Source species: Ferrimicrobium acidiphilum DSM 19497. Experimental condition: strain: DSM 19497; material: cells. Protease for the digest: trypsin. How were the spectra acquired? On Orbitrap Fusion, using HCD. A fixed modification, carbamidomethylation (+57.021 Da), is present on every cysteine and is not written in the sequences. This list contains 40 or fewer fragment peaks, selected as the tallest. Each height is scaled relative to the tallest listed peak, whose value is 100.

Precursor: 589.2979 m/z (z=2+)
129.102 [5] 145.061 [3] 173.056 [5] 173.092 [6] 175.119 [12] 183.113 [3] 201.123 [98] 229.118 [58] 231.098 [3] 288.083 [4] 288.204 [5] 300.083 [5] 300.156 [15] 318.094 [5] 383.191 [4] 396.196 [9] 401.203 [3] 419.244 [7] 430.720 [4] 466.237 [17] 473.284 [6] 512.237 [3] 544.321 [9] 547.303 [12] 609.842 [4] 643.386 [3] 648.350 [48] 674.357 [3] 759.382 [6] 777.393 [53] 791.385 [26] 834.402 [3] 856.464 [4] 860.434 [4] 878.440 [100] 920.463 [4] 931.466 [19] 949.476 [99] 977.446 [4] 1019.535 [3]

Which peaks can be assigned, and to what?
175.119 [y1 +R], 288.204 [y2 +L], 419.244 [y3 +M], 547.303 [y4 +Q], 648.350 [y5 +T], 777.393 [y6 +E], 878.440 [y7 +T], 949.476 [y8 +A], 229.118 [b2 +DL], 300.156 [b3 +A], 401.203 [b4 +T], 759.382 [y6-H2O], 860.434 [y7-H2O], 430.720 [y7-H2O(2+)], 931.466 [y8-H2O], 466.237 [y8-H2O(2+)], 383.191 [b4-H2O], 512.237 [b5-H2O], 201.123 [a2], 173.092 [internal AT], 231.098 [internal TE]

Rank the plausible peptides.
DLATETQMLR (almost certain)
Probably co-isolated: DGDEEAKVEM(+15.99)VAANLR, charge 3, m/z 588.28; its peaks: 173.056 [b2], 288.083 [b3], 473.284 [y4], 544.321 [y5], 643.386 [y6]